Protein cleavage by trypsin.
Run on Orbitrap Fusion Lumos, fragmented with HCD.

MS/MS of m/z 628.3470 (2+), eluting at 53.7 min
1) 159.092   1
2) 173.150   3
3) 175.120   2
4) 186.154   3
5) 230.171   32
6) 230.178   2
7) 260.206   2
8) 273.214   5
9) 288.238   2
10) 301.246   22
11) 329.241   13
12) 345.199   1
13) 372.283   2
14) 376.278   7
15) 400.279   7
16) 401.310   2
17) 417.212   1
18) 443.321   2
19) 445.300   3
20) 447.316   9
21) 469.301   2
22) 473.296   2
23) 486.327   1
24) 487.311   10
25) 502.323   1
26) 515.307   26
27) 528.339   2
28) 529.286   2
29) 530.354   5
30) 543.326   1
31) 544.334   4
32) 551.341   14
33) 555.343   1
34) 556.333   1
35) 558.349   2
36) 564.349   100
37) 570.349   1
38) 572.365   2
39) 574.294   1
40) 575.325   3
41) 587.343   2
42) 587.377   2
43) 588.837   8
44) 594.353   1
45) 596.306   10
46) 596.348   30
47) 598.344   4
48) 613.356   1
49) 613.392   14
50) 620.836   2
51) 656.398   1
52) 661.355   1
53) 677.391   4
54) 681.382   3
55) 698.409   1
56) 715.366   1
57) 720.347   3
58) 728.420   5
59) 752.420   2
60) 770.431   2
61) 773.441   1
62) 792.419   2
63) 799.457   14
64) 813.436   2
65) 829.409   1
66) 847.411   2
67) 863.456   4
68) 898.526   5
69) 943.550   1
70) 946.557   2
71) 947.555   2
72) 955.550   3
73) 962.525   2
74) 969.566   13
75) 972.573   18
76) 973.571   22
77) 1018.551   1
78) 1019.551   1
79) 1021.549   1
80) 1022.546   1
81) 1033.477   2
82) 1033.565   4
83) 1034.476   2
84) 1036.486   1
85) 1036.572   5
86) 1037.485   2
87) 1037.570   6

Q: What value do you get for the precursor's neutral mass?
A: Mass (neutral) 1254.679 Da, computed as (m/z − 1.00728) × 2.

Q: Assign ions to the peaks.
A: 230.171: intact tag, 301.246: a1, 329.241: b1, 372.283: a2, 376.278: y1, 400.279: b2, 447.316: y2, 487.311: a3, 515.307: b3, 530.354: y3-CH4SO, 594.353: y3, 596.348: prec-CH4SO^2+, 598.344: b4-CH4SO, 677.391: y4-CH4SO, 792.419: y5-CH4SO, 863.456: y6-CH4SO

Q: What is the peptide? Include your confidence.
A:
* (+229.16)-VADM(+15.99)M(+15.99)AK(+229.16) - 0.99